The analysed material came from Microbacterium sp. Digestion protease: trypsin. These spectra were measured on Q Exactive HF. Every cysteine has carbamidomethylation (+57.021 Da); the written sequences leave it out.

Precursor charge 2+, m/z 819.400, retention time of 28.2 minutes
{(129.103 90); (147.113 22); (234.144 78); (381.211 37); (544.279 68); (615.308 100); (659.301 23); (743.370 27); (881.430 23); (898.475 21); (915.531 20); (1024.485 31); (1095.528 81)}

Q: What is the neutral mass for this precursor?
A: The m/z less the proton mass (1.00728), all multiplied by 2, is 1636.785 Da.

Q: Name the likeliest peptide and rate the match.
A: TRELDGAHVDYFSK
Assignment confidence: firm, 99%
Not ruled out: none

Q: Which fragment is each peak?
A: [(615.31, "b_5"), (129.10, "y_1-H2O"), (234.14, "y_2"), (544.28, "y_4"), (381.21, "y_3"), (743.37, "b_7"), (659.30, "y_5"), (147.11, "y_1")]

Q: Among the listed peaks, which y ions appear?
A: y1, y2, y3, y4 and y5.

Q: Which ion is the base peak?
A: The ion at m/z 615.308 is b_5, corresponding to the first 5 residues (TRELD), charge 1+.